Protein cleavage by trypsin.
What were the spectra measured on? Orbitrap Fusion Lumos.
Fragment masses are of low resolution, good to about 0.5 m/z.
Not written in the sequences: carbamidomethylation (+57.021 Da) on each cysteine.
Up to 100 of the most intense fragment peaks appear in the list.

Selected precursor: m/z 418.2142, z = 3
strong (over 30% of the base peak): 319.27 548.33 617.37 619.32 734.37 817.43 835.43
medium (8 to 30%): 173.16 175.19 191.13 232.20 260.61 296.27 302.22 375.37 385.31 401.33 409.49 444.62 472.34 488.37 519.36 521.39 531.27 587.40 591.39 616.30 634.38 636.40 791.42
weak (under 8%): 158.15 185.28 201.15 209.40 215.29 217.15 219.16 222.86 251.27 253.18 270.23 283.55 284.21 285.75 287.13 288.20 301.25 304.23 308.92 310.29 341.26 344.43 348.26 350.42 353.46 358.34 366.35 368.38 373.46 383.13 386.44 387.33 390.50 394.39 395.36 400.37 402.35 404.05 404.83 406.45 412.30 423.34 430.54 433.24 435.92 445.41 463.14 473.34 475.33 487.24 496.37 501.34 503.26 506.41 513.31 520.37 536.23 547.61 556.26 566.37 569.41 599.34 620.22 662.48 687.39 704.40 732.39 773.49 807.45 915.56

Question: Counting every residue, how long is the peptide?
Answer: It contains 11 residues.

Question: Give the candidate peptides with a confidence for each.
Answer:
1) LRDYADTVSGR, high

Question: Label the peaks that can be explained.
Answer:
ion	m/z
y1	175.19
y2	232.20
y5^2+	260.61
b2	270.23
y3-NH3	302.22
y3	319.27
b3	385.31
b3 M+1	386.44
y4-NH3	401.33
y4-NH3 M+1	402.35
b7-H2O^2+	409.49
y5	519.36
b4	548.33
y6-NH3	617.37
b5	619.32
b5 M+1	620.22
y6	634.38
b6	734.37
b7-H2O	817.43
b7	835.43

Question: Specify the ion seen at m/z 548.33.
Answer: m/z 548.33: b4, the first 4 residues (LRDY), charge 1+.